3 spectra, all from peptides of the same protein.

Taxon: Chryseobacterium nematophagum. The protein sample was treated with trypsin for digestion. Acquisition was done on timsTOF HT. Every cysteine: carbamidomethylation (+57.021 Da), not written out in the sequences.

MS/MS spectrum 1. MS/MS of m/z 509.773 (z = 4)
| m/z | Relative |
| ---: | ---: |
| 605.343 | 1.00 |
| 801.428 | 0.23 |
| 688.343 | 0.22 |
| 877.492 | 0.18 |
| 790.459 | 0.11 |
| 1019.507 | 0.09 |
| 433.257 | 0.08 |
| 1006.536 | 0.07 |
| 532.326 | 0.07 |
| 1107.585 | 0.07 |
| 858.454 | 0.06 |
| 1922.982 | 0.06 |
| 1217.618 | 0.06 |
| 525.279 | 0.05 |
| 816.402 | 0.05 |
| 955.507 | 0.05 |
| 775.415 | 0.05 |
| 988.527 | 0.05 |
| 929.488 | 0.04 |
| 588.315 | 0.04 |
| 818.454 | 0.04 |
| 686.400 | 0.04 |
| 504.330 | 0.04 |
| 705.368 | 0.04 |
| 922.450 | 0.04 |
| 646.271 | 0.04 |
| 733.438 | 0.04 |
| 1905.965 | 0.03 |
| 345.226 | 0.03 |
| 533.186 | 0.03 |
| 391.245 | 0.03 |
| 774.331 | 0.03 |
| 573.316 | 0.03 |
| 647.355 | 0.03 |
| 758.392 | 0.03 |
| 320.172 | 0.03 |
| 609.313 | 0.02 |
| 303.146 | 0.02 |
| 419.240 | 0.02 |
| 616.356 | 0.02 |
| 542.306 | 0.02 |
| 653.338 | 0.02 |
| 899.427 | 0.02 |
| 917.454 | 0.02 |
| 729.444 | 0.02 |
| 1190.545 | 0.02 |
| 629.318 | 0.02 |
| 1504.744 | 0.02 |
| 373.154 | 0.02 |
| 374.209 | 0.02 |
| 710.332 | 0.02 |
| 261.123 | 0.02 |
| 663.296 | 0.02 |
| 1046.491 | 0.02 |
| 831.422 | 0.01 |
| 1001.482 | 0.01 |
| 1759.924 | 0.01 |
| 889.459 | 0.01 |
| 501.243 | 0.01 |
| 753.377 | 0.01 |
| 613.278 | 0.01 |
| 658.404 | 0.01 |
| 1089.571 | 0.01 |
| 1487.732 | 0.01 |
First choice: IYRVPGDQTESGKPYIGR - very strong
Peak identities: 261.123 int. PY, 320.172 int. YR, 345.226 y3, 374.209 int. PYI, 419.240 int. YRV, 433.257 b3, 504.330 a4, 532.326 b4, 588.315 y5-NH3, 605.343 y5, 609.313 y11-H2O++, 658.404 a6, 686.400 b6, 733.438 y6, 790.459 y7, 801.428 b7, 877.492 y8, 929.488 b8, 988.527 y9-H2O, 1006.536 y9, 1089.571 y10-H2O, 1107.585 y10, 1504.744 y14, 1759.924 y16, 1905.965 y17-NH3, 1922.982 y17

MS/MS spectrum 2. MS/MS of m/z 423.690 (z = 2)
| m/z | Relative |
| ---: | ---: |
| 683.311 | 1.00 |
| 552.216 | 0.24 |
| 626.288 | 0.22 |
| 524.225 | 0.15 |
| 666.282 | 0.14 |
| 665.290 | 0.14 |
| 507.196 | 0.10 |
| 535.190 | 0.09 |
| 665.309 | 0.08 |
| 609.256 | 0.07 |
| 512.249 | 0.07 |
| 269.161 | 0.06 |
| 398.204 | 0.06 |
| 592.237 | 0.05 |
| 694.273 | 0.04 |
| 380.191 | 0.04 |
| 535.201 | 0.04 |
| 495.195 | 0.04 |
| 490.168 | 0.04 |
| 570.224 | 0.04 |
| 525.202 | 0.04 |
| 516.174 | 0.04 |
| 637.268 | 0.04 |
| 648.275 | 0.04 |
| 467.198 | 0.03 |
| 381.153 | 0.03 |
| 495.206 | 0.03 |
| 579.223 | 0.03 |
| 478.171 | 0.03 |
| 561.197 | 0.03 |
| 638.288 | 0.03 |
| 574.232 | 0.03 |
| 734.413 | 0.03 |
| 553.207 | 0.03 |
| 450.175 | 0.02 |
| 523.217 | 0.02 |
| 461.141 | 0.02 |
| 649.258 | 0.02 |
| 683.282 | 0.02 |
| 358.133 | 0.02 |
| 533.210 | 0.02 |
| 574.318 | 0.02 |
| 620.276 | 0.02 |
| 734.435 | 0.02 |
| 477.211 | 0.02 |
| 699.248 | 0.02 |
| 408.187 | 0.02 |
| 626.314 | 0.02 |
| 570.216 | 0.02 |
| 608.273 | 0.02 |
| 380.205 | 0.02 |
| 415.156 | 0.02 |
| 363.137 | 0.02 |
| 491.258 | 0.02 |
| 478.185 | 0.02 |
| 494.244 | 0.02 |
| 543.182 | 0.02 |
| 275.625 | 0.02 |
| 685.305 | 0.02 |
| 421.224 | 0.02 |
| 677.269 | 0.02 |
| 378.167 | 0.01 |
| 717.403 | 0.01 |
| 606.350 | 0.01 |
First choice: YGNNEHI - very strong
Peak identities: 269.161 y2, 358.133 int. NNE, 380.191 y3-H2O, 381.153 int. NEH, 398.204 y3, 415.156 int. GNNE, 495.195 int. NNEH, 512.249 y4, 561.197 b5-NH3, 608.273 y5-H2O, 609.256 y5-NH3, 626.288 y5, 665.309 y6-H2O, 666.282 y6-NH3, 683.311 y6

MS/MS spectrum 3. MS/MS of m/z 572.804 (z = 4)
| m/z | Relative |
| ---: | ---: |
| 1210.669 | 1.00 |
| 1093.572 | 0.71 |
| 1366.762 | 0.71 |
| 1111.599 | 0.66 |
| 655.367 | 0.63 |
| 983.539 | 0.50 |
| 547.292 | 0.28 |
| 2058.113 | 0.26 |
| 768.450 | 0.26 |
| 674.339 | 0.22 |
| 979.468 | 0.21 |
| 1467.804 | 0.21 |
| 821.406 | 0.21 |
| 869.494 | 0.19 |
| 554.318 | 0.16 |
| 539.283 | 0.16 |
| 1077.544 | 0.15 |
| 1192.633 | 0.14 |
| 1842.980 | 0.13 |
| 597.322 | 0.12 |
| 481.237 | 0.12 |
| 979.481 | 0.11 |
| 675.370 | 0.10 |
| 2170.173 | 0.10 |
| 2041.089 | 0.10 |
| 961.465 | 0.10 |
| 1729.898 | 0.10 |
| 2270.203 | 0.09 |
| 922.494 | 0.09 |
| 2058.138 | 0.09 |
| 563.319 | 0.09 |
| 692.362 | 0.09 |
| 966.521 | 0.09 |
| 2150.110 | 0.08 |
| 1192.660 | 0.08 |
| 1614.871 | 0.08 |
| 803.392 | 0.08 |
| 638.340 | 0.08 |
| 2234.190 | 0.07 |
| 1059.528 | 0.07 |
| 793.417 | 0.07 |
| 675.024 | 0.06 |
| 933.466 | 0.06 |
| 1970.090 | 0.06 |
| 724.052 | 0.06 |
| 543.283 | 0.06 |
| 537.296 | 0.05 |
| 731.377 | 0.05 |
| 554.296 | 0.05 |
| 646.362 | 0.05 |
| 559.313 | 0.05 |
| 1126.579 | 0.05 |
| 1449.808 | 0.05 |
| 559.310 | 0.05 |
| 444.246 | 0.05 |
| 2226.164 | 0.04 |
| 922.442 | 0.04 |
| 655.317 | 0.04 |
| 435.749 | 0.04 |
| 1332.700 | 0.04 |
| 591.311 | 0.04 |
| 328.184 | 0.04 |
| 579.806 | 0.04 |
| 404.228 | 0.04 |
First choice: TESKLDFTGVVQNTITNHKR - very strong
Peak identities: 328.184 y5++, 404.228 y10+++, 444.246 int. SKLD, 481.237 b9-H2O++, 537.296 y4-NH3, 547.292 y9-H2O++, 554.318 y4, 559.310 b5, 597.322 y10-NH3++, 638.340 y5-NH3, 646.362 y11-H2O++, 655.367 y5, 674.339 b6, 675.370 y12-NH3++, 768.450 y6, 803.392 b7-H2O, 821.406 b7, 869.494 y7, 922.442 b8, 961.465 b9-H2O, 966.521 y8-NH3, 979.468 b9, 983.539 y8, 1093.572 y9-H2O, 1111.599 y9, 1192.660 y10-H2O, 1210.669 y10, 1366.762 y12, 1449.808 y13-H2O, 1467.804 y13, 1614.871 y14, 1729.898 y15, 1842.980 y16, 2041.089 y18-NH3, 2058.113 y18

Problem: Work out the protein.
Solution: RHS repeat-associated core domain-containing protein (D1632_15395, A0A3M7L9P9).

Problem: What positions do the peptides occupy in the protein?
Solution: TESKLDFTGVVQNTITNHKR (456-475), IYRVPGDQTESGKPYIGR (1001-1018), YGNNEHI (1091-1097).

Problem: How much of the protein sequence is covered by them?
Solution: The covered part amounts to 45 of 1097 residues (4%).